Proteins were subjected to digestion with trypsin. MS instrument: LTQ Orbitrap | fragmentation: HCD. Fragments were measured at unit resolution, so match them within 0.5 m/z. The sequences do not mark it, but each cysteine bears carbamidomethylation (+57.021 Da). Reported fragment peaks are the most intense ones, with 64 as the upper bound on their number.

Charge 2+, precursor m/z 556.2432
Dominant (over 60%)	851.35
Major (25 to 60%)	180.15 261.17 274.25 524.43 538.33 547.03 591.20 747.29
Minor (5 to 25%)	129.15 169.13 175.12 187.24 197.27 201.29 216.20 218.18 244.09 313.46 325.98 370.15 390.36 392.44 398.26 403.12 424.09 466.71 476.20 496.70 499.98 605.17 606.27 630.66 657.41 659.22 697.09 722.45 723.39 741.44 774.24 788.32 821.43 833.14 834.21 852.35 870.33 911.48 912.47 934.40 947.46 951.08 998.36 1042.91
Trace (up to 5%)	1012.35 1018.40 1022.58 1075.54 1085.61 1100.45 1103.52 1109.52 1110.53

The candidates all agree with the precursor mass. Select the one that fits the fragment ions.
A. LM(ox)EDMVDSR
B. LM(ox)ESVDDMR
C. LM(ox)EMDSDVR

LM(ox)EMDSDVR, option C.

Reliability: 0.99
Peak labels: 175.12 [y1] | 261.17 [b2] | 274.25 [y2] | 476.20 [y4] | 499.98 [y8++] | 547.03 [p-H2O++] | 591.20 [y5] | 722.45 [y6] | 851.35 [y7] | 852.35 [y7 isotope] | 998.36 [y8]